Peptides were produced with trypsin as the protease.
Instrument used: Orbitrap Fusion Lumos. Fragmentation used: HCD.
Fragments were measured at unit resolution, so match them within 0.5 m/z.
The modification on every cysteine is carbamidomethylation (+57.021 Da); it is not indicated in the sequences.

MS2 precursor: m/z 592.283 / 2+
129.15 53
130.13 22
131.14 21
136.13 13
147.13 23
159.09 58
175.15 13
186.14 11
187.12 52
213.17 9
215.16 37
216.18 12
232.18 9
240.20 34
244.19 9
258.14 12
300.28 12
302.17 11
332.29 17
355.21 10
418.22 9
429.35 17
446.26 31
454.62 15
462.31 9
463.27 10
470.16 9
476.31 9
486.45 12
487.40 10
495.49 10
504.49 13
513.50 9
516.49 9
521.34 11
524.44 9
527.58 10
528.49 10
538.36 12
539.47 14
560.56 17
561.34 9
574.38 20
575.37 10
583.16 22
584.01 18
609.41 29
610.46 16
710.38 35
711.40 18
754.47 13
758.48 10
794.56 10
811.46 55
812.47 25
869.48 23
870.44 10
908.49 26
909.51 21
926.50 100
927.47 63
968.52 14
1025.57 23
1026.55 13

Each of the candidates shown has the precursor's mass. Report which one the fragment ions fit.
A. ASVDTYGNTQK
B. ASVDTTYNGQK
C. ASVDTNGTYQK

B: ASVDTTYNGQK. The matched b and y ions number 11 for A, 15 for B and 12 for C.

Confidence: almost certain, 99%
Ions assigned:
y8: 926.50
y8 M+1: 927.47
b2: 159.09
y7: 811.46
y1-H2O: 129.15
y6: 710.38
b3-H2O: 240.20
y4: 446.26
y5: 609.41
y8-H2O: 908.49
y7 M+1: 812.47
y9: 1025.57
y1: 147.13
y6 M+1: 711.40
y3: 332.29
Y immonium: 136.13
y9 M+1: 1026.55
b3: 258.14
b4-H2O: 355.21
y9++: 513.50